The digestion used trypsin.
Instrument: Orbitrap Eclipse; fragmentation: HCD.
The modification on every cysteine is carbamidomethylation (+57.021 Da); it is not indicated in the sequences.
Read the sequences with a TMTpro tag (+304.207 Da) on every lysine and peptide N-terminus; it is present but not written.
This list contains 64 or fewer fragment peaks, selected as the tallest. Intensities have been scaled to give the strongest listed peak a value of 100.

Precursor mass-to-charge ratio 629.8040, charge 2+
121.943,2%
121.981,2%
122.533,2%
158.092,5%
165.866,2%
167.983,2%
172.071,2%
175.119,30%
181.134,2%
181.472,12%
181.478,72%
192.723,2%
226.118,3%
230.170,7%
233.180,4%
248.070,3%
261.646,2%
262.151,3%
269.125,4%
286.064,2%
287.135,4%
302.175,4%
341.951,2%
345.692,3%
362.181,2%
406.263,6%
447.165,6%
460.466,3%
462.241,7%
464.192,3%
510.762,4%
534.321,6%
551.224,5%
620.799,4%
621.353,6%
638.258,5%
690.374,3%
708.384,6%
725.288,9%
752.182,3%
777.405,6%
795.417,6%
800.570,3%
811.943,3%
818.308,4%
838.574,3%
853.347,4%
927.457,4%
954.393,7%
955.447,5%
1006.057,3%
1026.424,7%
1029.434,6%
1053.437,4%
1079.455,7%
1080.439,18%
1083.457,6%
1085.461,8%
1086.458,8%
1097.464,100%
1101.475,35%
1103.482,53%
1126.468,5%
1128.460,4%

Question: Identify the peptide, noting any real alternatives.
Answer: TQSSSCER, 0.99

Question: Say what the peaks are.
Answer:
ion	m/z
y1-17	158.092
y1	175.119
y2-17	287.135
b1	406.263
y3-17	447.165
y3	464.192
b2	534.321
y4	551.224
prec-18^2	620.799
b3	621.353
y5	638.258
b4-18	690.374
b4	708.384
y6	725.288
b5-18	777.405
b5	795.417
y7	853.347
a6	927.457
b6	955.447